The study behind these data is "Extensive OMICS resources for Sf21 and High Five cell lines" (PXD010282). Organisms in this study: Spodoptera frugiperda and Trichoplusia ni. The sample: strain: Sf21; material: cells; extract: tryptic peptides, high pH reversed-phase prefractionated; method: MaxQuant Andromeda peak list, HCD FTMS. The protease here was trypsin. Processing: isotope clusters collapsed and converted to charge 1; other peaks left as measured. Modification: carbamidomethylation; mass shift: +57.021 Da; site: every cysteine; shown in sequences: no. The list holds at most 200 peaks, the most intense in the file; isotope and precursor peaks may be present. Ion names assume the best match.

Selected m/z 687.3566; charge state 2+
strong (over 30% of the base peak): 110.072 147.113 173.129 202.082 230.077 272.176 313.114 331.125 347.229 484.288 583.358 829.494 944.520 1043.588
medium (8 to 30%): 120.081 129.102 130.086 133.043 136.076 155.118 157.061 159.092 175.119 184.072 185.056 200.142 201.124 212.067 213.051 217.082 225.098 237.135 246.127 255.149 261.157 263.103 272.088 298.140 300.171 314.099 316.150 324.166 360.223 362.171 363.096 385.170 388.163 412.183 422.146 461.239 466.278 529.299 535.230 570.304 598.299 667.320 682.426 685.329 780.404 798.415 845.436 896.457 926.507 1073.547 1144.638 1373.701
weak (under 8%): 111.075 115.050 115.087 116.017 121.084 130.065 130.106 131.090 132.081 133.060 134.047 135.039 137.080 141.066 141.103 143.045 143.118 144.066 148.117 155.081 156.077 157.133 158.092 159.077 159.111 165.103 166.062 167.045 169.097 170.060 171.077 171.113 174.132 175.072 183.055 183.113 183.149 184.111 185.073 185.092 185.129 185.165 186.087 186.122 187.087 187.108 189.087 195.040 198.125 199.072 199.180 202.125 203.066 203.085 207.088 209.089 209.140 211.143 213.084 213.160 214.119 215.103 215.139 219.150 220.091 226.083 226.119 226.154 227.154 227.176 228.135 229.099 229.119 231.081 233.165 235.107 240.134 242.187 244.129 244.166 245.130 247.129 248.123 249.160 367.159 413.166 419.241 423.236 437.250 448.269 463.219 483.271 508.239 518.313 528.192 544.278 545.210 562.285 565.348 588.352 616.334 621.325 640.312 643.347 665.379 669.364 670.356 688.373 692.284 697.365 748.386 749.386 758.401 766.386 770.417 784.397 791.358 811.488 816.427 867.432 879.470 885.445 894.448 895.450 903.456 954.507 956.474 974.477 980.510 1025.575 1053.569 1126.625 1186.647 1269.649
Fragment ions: 110.072 imm H, 111.075 imm H isotope, 120.081 imm F, 121.084 imm F isotope, 129.102 y1-H2O, 130.086 y1-NH3, 130.106 y1-H2O isotope, 131.090 y1-NH3 isotope, 147.113 y1, 148.117 y1 isotope, 173.129 internal TV-CO, 174.132 internal TV-CO isotope, 183.113 internal TV-H2O, 187.108 internal VD-CO, 189.087 internal DT-CO, 199.072 internal DT-H2O, 201.124 internal TV, 202.082 a2, 202.125 internal TV isotope, 203.085 a2 isotope, 207.088 internal HS-H2O, 209.140 internal VH-CO, 212.067 b2-H2O, 213.051 b2-NH3, 215.103 internal VD, 217.082 internal DT, 225.098 internal HS, 230.077 b2, 231.081 b2 isotope, 235.107 internal DF-CO, 237.135 internal VH, 242.187 y2-H2O, 263.103 internal DF, 298.140 internal DTV-H2O, 313.114 b3-H2O, 314.099 b3-NH3, 316.150 internal DTV, 324.166 internal VHS, 331.125 b3, 347.229 y3, 362.171 internal VDF, 412.183 b4-H2O, 413.166 b4-NH3, 423.236 internal VVHS, 437.250 internal VHSL, 461.239 internal VDFV, 463.219 internal TVDF, 466.278 y4-H2O, 483.271 internal FVVH, 484.288 y4, 528.192 b5-NH3, 565.348 y5-H2O, 583.358 y5, 621.325 y11-H2O++, 682.426 y6, 692.284 b6, 791.358 b7, 811.488 y7-H2O, 829.494 y7, 926.507 y8-H2O, 944.520 y8, 1025.575 y9-H2O, 1043.588 y9, 1126.625 y10-H2O, 1144.638 y10, 1373.701 precursor
Proposed peptide: NDTVDFVVHSLK
Chance of being right: 0.99
Not ruled out: none found
Modifications: none; Calculated mass: 1372.6987 Da; Precursor mass error: -0.0 ppm; Explained intensity: 60%; Backbone bonds with an ion: 9 of 11; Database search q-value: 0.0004